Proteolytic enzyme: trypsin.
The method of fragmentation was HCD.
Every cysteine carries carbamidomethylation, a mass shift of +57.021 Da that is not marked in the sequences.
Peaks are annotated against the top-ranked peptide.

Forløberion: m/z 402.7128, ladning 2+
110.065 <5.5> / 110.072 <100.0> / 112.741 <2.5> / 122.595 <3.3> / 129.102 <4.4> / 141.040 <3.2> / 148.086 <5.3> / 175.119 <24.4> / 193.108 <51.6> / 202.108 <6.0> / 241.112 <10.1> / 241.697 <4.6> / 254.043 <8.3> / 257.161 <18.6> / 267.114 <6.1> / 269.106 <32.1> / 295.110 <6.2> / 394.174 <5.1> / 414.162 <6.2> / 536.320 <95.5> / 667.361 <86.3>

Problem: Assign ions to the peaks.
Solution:
175.119	y1 +R
536.320	y4 +YVV
667.361	y5 +M
269.106	b2 +HM
257.161	y2-NH3
414.162	b3-H2O
241.112	a2
267.114	internal MY-CO
295.110	internal MY
110.072	imm. H

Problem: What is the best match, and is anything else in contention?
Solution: HMYVVR - 85%

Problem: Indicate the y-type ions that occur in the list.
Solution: y1, y4 and y5.

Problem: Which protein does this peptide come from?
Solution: Protein mono-ADP-ribosyltransferase PARP15 (PARP15, Q460N3), residues 614 to 619.

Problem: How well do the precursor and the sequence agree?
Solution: That is an error of -0.2 ppm, since the calculated m/z is 402.7129.